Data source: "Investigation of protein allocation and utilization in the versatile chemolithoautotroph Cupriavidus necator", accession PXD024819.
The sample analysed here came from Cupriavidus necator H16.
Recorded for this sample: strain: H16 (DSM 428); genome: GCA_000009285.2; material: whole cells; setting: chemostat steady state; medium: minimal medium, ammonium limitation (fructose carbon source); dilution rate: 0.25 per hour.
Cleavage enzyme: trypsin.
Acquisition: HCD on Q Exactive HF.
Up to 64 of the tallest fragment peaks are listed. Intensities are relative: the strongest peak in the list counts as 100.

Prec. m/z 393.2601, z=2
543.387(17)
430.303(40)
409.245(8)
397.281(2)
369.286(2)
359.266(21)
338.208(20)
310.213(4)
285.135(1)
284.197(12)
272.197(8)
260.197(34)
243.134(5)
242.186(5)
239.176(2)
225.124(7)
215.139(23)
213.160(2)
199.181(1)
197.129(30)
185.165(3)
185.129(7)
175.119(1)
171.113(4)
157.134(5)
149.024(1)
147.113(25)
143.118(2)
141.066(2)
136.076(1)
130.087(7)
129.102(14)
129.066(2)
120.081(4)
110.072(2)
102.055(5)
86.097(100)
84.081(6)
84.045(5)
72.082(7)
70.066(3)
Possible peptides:
1) ELLAVLK (99%)
Mods: none
Formula: C37H68N8O10
Calculated mass: 784.5058 Da
Error: -0.2 ppm
Intensity explained: 87%
Backbone bonds with an ion: 5 of 6
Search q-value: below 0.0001
Annotation:
72.082 → V immonium
84.045 → E-H2O immonium
84.081 → K-NH3 immonium
86.097 → L/I immonium
102.055 → a1
129.102 → y1-H2O
130.087 → y1-NH3
143.118 → int(AV-CO)
147.113 → y1
157.134 → int(LA-CO)
171.113 → int(AV)
185.129 → int(LA)
185.165 → int(VL-CO)
213.160 → int(VL)
215.139 → a2
225.124 → b2-H2O
242.186 → y2-H2O
243.134 → b2
260.197 → y2
272.197 → y5^2
284.197 → int(LAV)
338.208 → b3-H2O
359.266 → y3
397.281 → int(LLAV)
409.245 → b4-H2O
430.303 → y4
543.387 → y5